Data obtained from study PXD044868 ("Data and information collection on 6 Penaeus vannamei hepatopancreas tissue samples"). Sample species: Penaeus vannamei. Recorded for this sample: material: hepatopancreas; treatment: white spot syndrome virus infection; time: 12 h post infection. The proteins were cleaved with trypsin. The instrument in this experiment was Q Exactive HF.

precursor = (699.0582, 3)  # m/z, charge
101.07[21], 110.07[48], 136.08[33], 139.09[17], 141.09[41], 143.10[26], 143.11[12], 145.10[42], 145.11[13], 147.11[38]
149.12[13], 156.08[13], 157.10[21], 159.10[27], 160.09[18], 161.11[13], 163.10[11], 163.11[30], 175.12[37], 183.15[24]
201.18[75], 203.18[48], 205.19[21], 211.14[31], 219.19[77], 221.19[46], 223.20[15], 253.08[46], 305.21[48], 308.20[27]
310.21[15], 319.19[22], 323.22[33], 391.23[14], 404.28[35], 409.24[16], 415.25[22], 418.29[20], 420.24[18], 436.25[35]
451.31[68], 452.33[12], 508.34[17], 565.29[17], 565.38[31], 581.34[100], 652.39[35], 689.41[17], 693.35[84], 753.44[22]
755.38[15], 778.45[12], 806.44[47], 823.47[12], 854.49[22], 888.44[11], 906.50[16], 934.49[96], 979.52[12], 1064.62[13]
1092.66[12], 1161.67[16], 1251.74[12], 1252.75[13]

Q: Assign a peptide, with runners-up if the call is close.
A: (itraq8)-MEQIQPPLTTSGGK(itraq8)
Estimated confidence: 99%

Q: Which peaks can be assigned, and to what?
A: 451.31 (y1), 508.34 (y2), 652.39 (y4), 753.44 (y5), 854.49 (y6), 1064.62 (y8), 1161.67 (y9), 581.34 (y9 2+), 436.25 (b1), 693.35 (b3), 806.44 (b4), 934.49 (b5), 778.45 (a4), 906.50 (a5), 308.20 (int(PPL)), 409.24 (int(PPLT)), 101.07 (imm. Q)

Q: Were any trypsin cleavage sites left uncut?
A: Missed cleavages: none.

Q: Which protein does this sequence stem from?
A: L-lactate dehydrogenase (I1SSL3), residues 9 to 22; the same sequence is also encoded elsewhere (other genes: 2).

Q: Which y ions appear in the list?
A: y1, y2, y4, y5, y6, y8 and y9.